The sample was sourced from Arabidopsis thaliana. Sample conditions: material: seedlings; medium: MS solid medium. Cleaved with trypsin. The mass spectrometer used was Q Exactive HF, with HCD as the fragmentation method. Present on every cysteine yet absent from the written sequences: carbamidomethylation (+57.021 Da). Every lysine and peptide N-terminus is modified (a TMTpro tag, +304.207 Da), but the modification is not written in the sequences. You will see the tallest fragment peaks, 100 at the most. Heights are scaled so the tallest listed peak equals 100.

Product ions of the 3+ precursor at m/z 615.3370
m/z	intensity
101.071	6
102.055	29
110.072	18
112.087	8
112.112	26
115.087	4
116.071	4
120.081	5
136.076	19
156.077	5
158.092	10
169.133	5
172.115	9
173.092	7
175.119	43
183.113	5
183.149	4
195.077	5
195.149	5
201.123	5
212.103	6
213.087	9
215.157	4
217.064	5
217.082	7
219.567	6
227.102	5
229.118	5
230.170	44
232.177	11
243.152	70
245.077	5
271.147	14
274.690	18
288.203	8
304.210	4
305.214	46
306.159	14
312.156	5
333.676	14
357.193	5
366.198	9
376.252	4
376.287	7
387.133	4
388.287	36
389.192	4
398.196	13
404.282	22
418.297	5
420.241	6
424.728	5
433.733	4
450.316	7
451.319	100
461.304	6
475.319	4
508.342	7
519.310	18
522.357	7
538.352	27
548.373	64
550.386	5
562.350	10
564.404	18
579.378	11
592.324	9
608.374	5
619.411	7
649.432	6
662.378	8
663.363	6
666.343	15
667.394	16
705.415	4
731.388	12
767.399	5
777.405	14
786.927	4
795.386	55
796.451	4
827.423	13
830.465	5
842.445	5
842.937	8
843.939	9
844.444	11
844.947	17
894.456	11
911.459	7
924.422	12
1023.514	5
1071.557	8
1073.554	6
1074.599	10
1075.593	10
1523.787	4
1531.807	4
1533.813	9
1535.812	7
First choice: VDM[Oxidation]EVETATPK - confident, 99%
Theoretical neutral mass: 1842.9894 Da
Intensity explained: 32%
Bonds covered: 7 of 10
Protein: Protein EMBRYO DEFECTIVE 514 (EMB514, Q8L557)
Species: Arabidopsis thaliana
Observed mass: 1842.989 Da
Labelled peaks: {"y1": 451.319, "y2": 548.373, "b4": 795.386, "whole tag": 305.214, "Imm-E": 102.055, "b1": 404.282, "b2": 519.310, "y2²⁺": 274.690, "b3": 666.343, "b4-CH4SO": 731.388, "b5": 894.456, "a1": 376.287}